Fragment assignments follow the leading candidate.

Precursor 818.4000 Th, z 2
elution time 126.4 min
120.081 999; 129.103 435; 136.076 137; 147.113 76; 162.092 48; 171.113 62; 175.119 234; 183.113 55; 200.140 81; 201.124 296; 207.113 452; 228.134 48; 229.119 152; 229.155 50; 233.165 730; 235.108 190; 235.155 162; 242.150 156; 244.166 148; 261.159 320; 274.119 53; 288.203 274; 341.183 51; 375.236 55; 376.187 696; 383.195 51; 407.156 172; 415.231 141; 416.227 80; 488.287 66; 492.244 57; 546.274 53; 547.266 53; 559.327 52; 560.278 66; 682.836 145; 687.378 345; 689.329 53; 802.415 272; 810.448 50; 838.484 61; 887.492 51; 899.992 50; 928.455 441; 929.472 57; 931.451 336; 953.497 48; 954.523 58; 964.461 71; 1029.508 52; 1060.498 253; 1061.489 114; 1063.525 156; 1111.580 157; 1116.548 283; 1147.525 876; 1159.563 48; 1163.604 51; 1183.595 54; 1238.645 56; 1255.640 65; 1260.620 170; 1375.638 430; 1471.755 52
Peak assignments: {"y1": 175.119, "y2": 288.203, "y4": 488.287, "y5": 559.327, "y6": 687.378, "y7": 802.415, "y8": 931.451, "y9": 1060.498, "y10": 1147.525, "y11": 1260.620, "y12": 1375.638, "b2": 261.159, "b3": 376.187, "a2": 233.165, "internal-IS-18": 183.113, "internal-IS": 201.124, "internal-ID": 229.119, "imm(F)": 120.081}
Candidate: FIDISEEDQAAELR, probability 99%
Formula: C70H110N18O27
Error: +4.1 ppm
Bond coverage: 11 of 13
Stretches of unproven order: F1-I2, A11-E12

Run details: Derived from Homo sapiens. Conditions of this sample: material: colon mucosa biopsy (sigmoid); clinical group: ulcerative colitis (non-inflamed tissue); method: nanoLC C18, Q Exactive Plus, positive DDA, label-free. The spectra were recorded with HCD fragmentation.